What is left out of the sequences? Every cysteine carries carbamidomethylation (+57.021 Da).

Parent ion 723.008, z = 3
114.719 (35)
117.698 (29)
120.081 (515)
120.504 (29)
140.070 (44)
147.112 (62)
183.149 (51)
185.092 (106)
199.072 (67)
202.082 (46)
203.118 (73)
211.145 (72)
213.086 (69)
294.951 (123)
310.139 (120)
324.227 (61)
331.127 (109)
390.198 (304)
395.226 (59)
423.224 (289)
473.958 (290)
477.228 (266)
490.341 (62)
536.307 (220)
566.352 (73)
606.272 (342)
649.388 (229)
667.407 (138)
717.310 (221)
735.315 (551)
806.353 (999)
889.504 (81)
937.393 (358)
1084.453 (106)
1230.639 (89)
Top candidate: ETPLLLEASEFMAEESNEK
Conf.: near certain
Modifications: none
Intensity explained: 83%
Species: Homo sapiens
Observed mass: 2166.002 Da
Explained peaks: 147.11 = y(1), 390.20 = y(3), 477.23 = y(4), 606.27 = y(5), 735.32 = y(6), 806.35 = y(7), 937.39 = y(8), 1084.45 = y(9), 667.41 = b(6), 717.31 = y(6)-H2O, 213.09 = b(2)-H2O, 310.14 = b(3)-H2O, 423.22 = b(4)-H2O, 536.31 = b(5)-H2O, 649.39 = b(6)-H2O, 183.15 = internal-PL-CO, 202.08 = internal-SN, 211.15 = internal-PL, 324.23 = internal-PLL, 331.13 = internal-ESN, 566.35 = internal-PLLLE, 120.08 = imm. F

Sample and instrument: The sample derives from Homo sapiens. The spectra were recorded with HCD fragmentation.